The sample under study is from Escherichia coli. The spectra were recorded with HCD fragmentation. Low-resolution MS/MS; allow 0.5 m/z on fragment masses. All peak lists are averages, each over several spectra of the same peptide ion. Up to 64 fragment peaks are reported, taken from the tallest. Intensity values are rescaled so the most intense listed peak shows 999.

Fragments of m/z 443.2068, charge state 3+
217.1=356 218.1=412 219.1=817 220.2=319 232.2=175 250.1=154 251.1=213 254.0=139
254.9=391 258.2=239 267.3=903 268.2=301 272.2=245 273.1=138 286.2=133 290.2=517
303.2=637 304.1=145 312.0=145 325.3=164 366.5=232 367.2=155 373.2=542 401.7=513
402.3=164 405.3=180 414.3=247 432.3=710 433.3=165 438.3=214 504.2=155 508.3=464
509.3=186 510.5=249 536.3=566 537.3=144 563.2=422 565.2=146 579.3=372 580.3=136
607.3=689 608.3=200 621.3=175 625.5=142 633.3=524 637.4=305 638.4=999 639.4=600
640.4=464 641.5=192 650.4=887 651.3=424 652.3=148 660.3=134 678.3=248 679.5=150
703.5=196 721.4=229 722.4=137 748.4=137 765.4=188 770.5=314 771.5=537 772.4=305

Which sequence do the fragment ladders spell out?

The 3+ precursor at m/z 443.2068 corresponds to a neutral mass of 1326.599 Da.

The y ladder begins at 19.018 (water plus a proton) and is read from the C-terminus:
y2 303.2: +284.2 = perhaps F + H, or H + M(+15.99), or K/Q + R (order unknown)
y3 432.3: +129.1 = E
y4 563.2: +130.9 = M
y5 650.4: +87.2 = S
y6 721.4: +71.0 = A
Intact peptide (MH+) less the final y ion: 606.2 = a stretch of undetermined residues

Stepping through the b ions from the N-terminus, beginning from a proton (1.007):
b2 258.2: +257.2 = perhaps A + W, or E + K/Q, or R + T (order unknown)
b3 373.2: +115.0 = D
b4 536.3: +163.1 = Y
b5 607.3: +71.0 = A
b6 678.3: +71.0 = A
b7 765.4: +87.1 = S

Partial sequence: [257.2]DYAASME[284.2].

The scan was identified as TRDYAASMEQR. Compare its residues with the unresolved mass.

- TR: calculated 257.149, observed 257.2
- QR: calculated 284.160, observed 284.2
Peptide mass: 1326.599 Da (calculated).

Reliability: 0.99
Fragment ions: b2 = 258.2 | y2-17 = 286.2 | y2 = 303.2 | b3 = 373.2 | y3 = 432.3 | y3 13C = 433.3 | b4 = 536.3 | b4 13C = 537.3 | y4 = 563.2 | b5 = 607.3 | b5 13C = 608.3 | y5 = 650.4 | y5 13C = 651.3 | b6 = 678.3 | y6 = 721.4 | y6 13C = 722.4 | b7 = 765.4